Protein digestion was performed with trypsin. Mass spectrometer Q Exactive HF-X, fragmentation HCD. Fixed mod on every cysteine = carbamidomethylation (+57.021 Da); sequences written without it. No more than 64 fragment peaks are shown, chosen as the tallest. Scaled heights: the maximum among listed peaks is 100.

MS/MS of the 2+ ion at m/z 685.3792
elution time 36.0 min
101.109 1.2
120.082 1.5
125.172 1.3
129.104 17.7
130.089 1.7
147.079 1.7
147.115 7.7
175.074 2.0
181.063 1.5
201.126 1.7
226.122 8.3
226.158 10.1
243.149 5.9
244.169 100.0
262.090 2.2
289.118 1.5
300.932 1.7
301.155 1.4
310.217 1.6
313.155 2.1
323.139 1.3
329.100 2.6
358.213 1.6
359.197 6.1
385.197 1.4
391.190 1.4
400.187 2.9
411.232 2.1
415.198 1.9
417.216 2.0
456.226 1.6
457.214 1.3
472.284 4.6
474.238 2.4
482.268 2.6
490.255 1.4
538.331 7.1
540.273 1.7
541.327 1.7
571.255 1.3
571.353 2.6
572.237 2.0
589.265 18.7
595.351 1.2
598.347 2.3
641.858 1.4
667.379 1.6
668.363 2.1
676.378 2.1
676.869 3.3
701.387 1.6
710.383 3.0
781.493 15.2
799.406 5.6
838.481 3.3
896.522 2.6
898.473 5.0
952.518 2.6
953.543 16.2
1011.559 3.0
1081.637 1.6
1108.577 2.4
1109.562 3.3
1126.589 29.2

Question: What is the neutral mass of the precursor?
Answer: Applying (m/z − 1.00728) × 2 yields 1368.744 Da.

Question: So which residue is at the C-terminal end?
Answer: The residue is lysine (K).

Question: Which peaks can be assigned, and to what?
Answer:
y1 +K 147.115
y2 +P 244.169
y3 +D 359.197
y4 +L 472.284
y5 +V 571.353
y7 +PI 781.493
y8 +D 896.522
y9 +G 953.543
y10 +K 1081.637
y10++ 541.327
y11++ +N 598.347
y12++ +S 641.858
b2 +SS 175.074
b3 +N 289.118
b4 +K 417.216
b5 +G 474.238
b6 +D 589.265
b8 +PI 799.406
b9 +V 898.473
b10 +L 1011.559
b11 +D 1126.589
y1-H2O 129.104
y1-NH3 130.089
y2-H2O 226.158
b4-NH3 400.187
b5-H2O 456.226
b5-NH3 457.214
b6-H2O 571.255
b6-NH3 572.237
b11-H2O 1108.577
b11-NH3 1109.562
a2 147.079
p-H2O++ 676.378
p-NH3++ 676.869
int NK 243.149
int KGD 301.155
int PIV 310.217
int NKGD 415.198
int PIVLD 538.331
immonium K 101.109

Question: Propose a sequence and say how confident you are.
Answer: SSNKGDPIVLDPK
Conf.: 99%

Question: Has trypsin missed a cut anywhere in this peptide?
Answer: Cleavage was missed after K4, for a total of 1.